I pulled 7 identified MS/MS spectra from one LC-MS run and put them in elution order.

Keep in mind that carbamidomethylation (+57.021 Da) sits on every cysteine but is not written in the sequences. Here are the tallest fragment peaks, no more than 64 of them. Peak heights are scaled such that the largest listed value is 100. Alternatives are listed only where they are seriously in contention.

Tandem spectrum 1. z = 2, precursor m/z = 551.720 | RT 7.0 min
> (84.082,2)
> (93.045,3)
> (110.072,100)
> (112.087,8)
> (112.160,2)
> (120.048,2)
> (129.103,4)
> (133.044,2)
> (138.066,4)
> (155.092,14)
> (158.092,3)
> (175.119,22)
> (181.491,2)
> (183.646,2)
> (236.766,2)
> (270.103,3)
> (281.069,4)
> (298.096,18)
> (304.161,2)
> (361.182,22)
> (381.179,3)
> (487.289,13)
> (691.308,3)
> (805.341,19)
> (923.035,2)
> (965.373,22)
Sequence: HCNSQN[Deamidated]GER - 95%
Matched intensity: 79% | Bonds covered: 6 of 8 | Source protein: Cytosolic acyl coenzyme A thioester hydrolase (ACOT7, O00154) | Precursor neutral mass: 1101.425 Da
Peaks accounted for:
m/z 110.072: immonium H
m/z 112.087: immonium R-NH3
m/z 133.044: immonium C(cam)
m/z 158.092: y1-NH3
m/z 175.119: y1
m/z 270.103: a2
m/z 298.096: b2
m/z 304.161: y2
m/z 361.182: y3
m/z 691.308: y6
m/z 805.341: y7
m/z 965.373: y8

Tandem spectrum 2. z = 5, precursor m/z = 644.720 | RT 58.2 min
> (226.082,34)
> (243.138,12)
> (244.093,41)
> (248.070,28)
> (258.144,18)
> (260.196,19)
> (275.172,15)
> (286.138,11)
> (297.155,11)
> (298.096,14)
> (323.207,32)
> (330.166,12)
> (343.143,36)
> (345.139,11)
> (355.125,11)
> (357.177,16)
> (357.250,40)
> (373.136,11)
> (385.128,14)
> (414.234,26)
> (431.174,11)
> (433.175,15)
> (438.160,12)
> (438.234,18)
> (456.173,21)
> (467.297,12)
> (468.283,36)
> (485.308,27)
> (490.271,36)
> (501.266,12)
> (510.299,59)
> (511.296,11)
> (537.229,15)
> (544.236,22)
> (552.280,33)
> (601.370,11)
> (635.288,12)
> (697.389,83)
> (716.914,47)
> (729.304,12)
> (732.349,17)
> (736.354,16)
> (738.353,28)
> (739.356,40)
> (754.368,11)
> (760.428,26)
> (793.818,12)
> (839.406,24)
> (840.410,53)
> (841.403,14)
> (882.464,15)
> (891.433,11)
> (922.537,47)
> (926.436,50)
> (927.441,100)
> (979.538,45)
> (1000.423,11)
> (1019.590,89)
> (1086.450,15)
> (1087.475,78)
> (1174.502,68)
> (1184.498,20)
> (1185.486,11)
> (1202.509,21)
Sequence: SLENETLNKEEDCHSPTSKPPKPDQPLK via the M+1 peak - 90%
Matched intensity: 37% | Bonds covered: 9 of 27 | Source protein: Eukaryotic translation initiation factor 4B (EIF4B, P23588) | Precursor neutral mass: 3218.564 Da (M+1 peak)
Peaks accounted for:
m/z 260.196: y2
m/z 286.138: internal-SPT
m/z 323.207: internal-KPP
m/z 330.166: b3
m/z 345.139: internal-NET
m/z 355.125: internal-ENE-H2O
m/z 357.177: internal-LEN
m/z 357.250: y3
m/z 373.136: internal-ENE
m/z 385.128: internal-CHS
m/z 414.234: internal-PTSK
m/z 467.297: y4-H2O
m/z 468.283: y4-NH3
m/z 485.308: y4
m/z 510.299: y9²⁺
m/z 697.389: y6
m/z 716.914: y13²⁺
m/z 760.428: y14²⁺
m/z 841.403: b22³⁺
m/z 922.537: y8
m/z 1019.590: y9
Looks chimeric with: LSCSTWNYQK (2+, m/z 643.80): y2 275.172, y3 438.234, y4 552.280, y5 738.353, y6 839.406, y7 926.436

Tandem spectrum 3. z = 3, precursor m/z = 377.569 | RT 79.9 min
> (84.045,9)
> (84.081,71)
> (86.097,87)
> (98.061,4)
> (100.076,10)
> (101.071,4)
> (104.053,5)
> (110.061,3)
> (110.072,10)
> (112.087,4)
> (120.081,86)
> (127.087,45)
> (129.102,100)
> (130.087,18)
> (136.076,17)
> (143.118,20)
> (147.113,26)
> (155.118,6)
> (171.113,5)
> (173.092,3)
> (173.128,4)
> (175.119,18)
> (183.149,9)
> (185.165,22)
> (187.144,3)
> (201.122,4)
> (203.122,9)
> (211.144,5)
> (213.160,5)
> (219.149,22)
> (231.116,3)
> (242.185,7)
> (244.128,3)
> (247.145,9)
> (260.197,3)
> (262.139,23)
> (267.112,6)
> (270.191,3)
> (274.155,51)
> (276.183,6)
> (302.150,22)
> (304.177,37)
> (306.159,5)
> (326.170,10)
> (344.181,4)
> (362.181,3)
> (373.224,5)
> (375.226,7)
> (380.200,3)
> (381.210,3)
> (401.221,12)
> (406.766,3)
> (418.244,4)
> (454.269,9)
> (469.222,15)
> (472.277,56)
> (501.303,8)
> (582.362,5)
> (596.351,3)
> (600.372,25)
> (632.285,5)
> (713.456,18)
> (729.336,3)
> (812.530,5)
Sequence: [Carbamyl]-KFVIKPIDK - 98%
Matched intensity: 66% | Bonds covered: 7 of 8 | Precursor neutral mass: 1129.685 Da
Peaks accounted for:
m/z 84.081: immonium K-NH3
m/z 86.097: immonium L/I
m/z 120.081: immonium F
m/z 129.102: y1-H2O
m/z 130.087: y1-NH3
m/z 147.113: y1
m/z 183.149: internal-PI-CO
m/z 185.165: internal-VI-CO
m/z 211.144: internal-PI
m/z 213.160: internal-VI
m/z 219.149: internal-FV-CO
m/z 242.185: internal-IK
m/z 244.128: y2-H2O
m/z 247.145: internal-FV
m/z 262.139: y2
m/z 302.150: b2-NH3
m/z 326.170: internal-PID
m/z 375.226: y3
m/z 401.221: b3-NH3
m/z 406.766: y7²⁺
m/z 418.244: b3
m/z 454.269: y4-H2O
m/z 472.277: y4
m/z 582.362: y5-H2O
m/z 600.372: y5
m/z 713.456: y6
m/z 812.530: y7

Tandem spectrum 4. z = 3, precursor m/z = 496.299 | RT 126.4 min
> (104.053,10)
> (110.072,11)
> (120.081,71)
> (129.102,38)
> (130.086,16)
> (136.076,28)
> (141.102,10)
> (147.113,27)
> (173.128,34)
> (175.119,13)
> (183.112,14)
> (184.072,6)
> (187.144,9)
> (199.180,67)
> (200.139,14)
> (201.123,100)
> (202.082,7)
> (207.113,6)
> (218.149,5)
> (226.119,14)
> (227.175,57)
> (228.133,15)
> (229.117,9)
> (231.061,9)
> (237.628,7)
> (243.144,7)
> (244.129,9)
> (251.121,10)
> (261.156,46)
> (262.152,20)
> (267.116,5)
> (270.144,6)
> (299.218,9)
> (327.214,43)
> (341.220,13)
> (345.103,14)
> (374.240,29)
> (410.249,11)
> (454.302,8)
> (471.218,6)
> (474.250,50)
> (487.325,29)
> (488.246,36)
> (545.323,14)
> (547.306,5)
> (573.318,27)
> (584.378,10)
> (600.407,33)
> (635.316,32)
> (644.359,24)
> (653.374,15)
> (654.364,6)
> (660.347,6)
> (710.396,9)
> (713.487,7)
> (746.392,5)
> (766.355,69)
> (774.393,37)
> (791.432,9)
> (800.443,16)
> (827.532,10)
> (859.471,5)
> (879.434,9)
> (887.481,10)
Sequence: RAVM[Oxidation]VSNILLINK - 99%
Matched intensity: 39% | Bonds covered: 10 of 12 | Source protein: Guanine deaminase (GDA, Q9Y2T3) | Precursor neutral mass: 1485.875 Da
Peaks accounted for:
m/z 104.053: immonium M
m/z 129.102: y1-H2O
m/z 130.086: y1-NH3
m/z 147.113: y1
m/z 229.117: b4-NH3²⁺
m/z 237.628: b4²⁺
m/z 243.144: y2-H2O
m/z 244.129: y2-NH3
m/z 261.156: y2
m/z 299.218: a3
m/z 327.214: b3
m/z 341.220: internal-NIL
m/z 374.240: y3
m/z 410.249: b4-CH4SO
m/z 454.302: internal-NILL
m/z 474.250: b4
m/z 487.325: y4
m/z 545.323: a5
m/z 573.318: b5
m/z 600.407: y5
m/z 660.347: b6
m/z 710.396: b7-CH4SO
m/z 713.487: y6
m/z 774.393: b7
m/z 827.532: y7
m/z 887.481: b8

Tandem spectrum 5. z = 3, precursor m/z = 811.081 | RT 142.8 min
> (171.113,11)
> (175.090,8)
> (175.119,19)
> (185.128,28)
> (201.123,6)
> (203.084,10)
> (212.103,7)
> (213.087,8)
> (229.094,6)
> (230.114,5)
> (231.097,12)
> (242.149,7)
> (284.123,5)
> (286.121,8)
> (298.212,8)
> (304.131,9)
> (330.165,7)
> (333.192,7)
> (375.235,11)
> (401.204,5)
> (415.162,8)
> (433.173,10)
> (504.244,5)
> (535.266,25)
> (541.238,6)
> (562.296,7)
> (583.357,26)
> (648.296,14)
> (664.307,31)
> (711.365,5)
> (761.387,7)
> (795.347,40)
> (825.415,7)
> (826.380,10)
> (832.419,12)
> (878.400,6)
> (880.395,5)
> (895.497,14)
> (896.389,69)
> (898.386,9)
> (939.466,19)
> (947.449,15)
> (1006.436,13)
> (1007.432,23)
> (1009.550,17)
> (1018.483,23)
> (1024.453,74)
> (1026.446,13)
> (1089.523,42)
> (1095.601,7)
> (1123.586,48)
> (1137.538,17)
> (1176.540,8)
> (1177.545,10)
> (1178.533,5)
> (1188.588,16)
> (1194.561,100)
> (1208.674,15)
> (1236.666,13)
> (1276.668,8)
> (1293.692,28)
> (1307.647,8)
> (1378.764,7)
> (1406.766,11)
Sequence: ALIERPSQNNIGIQTMECSLR via the M+1 peak - 90%
Matched intensity: 69% | Bonds covered: 15 of 20 | Source protein: TP53-binding protein 1 (TP53BP1, Q12888) | Precursor neutral mass: 2430.221 Da (M+1 peak)
Peaks accounted for:
m/z 171.113: internal-IG
m/z 175.119: y1
m/z 185.128: b2
m/z 201.123: internal-SL
m/z 212.103: internal-QT-H2O
m/z 229.094: internal-NN
m/z 230.114: internal-QT
m/z 242.149: internal-IQ
m/z 298.212: b3
m/z 375.235: y3
m/z 535.266: y4
m/z 541.238: internal-PSQNN
m/z 562.296: b10²⁺
m/z 583.357: b5
m/z 664.307: y5
m/z 795.347: y6
m/z 895.497: b8
m/z 896.389: y7
m/z 1006.436: y8-H2O
m/z 1007.432: y8-NH3
m/z 1009.550: b9
m/z 1024.453: y8
m/z 1123.586: b10
m/z 1137.538: y9
m/z 1176.540: y10-H2O
m/z 1177.545: y10-H2O 13C
m/z 1194.561: y10
m/z 1208.674: a11
m/z 1236.666: b11
m/z 1276.668: b12-NH3
m/z 1293.692: b12
m/z 1307.647: y11
m/z 1406.766: b13

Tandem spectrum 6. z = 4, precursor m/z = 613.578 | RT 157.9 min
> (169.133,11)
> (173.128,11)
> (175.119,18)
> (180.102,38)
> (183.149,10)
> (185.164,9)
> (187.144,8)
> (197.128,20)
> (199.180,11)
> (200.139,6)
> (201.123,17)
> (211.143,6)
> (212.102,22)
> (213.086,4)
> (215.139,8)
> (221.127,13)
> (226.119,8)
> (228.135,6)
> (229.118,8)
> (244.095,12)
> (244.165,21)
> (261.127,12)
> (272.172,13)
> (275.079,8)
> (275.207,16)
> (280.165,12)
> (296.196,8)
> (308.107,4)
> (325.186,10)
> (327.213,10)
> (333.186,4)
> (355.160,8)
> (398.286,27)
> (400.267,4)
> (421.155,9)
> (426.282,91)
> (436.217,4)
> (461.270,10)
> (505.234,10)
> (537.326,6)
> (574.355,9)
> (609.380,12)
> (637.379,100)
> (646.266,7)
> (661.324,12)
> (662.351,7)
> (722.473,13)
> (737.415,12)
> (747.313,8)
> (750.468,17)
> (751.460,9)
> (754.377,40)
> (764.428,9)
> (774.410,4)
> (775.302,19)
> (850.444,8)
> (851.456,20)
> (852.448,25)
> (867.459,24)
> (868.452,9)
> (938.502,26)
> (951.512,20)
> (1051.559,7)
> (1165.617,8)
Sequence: RGLVPNLQTFCNLAIGCHRPK - 99%
Matched intensity: 42% | Bonds covered: 11 of 20 | Source protein: Pentatricopeptide repeat-containing protein 1, mitochondrial (PTCD1, O75127) | Precursor neutral mass: 2450.283 Da
Peaks accounted for:
m/z 244.165: y2
m/z 325.186: internal-PNL
m/z 327.213: b3
m/z 398.286: a4
m/z 400.267: y3
m/z 426.282: b4
m/z 537.326: y4
m/z 609.380: a6
m/z 637.379: b6
m/z 750.468: b7
m/z 754.377: y6
m/z 850.444: y7-NH3
m/z 867.459: y7
m/z 938.502: y8
m/z 1165.617: y10

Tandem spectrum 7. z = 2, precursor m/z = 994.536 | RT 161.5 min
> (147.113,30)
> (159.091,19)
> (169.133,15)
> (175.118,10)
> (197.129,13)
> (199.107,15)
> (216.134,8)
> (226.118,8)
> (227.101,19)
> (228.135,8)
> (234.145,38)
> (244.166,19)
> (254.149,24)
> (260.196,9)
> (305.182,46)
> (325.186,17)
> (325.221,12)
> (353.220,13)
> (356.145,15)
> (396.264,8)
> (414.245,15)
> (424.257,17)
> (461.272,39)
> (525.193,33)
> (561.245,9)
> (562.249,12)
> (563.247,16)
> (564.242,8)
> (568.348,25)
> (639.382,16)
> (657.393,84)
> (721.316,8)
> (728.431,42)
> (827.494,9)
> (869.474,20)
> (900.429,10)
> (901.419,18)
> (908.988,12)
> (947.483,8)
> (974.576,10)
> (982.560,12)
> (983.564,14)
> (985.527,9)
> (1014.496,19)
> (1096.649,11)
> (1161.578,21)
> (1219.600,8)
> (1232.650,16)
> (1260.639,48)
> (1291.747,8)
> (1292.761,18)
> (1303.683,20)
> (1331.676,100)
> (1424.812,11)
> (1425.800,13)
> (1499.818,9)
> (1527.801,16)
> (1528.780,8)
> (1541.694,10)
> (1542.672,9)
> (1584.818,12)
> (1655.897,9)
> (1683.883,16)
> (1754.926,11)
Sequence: SRGLPCTELFVAPVGVASK - 99%
Matched intensity: 63% | Bonds covered: 11 of 18 | Source protein: Ladinin-1 (LAD1, O00515) | Precursor neutral mass: 1987.057 Da
Peaks accounted for:
m/z 147.113: y1
m/z 169.133: internal-PV-CO
m/z 197.129: internal-PV
m/z 216.134: y2-H2O
m/z 228.135: internal-GVA
m/z 234.145: y2
m/z 254.149: internal-PVG
m/z 305.182: y3
m/z 325.186: internal-APVG
m/z 353.220: internal-PVGV
m/z 414.245: b4
m/z 424.257: internal-PVGVA
m/z 461.272: y5
m/z 639.382: y7-H2O
m/z 657.393: y7
m/z 728.431: y8
m/z 827.494: y9
m/z 901.419: b8
m/z 985.527: prec-H2O²⁺
m/z 1014.496: b9
m/z 1161.578: b10
m/z 1232.650: a11
m/z 1260.639: b11
m/z 1303.683: a12
m/z 1331.676: b12
m/z 1527.801: b14
m/z 1584.818: b15
m/z 1655.897: a16
m/z 1683.883: b16
m/z 1754.926: b17

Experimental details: Sampled organism(s): Homo sapiens. The proteins underwent trypsin digestion. Fragmentation: HCD.